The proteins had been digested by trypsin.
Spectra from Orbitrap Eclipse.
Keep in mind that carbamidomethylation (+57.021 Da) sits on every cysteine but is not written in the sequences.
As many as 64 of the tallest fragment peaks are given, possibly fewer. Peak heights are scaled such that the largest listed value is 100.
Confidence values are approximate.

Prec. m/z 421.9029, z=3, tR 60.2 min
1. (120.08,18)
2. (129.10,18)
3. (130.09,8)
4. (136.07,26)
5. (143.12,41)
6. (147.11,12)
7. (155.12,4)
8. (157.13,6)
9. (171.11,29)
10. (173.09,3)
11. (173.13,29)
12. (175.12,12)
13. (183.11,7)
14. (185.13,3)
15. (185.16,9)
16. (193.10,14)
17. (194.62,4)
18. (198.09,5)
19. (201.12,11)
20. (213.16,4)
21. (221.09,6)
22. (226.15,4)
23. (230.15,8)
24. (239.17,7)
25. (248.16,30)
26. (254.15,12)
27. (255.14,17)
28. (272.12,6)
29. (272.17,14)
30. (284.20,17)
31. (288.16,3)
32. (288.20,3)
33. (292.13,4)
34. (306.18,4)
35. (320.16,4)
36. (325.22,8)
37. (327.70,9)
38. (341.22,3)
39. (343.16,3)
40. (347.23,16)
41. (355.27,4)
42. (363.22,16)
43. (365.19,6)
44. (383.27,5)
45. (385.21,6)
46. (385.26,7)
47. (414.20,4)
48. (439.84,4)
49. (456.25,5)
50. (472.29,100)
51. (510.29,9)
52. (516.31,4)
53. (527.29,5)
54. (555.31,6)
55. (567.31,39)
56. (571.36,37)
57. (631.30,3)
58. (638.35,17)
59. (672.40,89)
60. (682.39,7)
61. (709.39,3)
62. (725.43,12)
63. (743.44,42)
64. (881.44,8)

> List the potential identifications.
  VALVGDAAGYVTK, firm

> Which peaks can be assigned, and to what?
129.10 y1-H2O
130.09 y1-NH3
136.07 imm(Y)
143.12 a2
147.11 y1
171.11 b2
230.15 y2-H2O
248.16 y2
272.12 internal-VGD
284.20 b3
292.13 internal-AGY
320.16 internal-GYV
341.22 internal-ALVG
343.16 internal-VGDA
347.23 y3
355.27 a4
383.27 b4
385.21 internal-LVGD
510.29 y4
555.31 b6
567.31 y5
638.35 y6
709.39 y7
881.44 y9

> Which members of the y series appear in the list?
y1, y2, y3, y4, y5, y6, y7 and y9.

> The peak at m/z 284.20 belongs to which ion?
The peak at m/z 284.20 comes from b3, that is, the first 3 residues (VAL), charge 1+.

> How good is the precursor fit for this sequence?
Taking 421.9030 as the calculated m/z, the error equals -0.1 ppm.

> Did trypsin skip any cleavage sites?
Zero.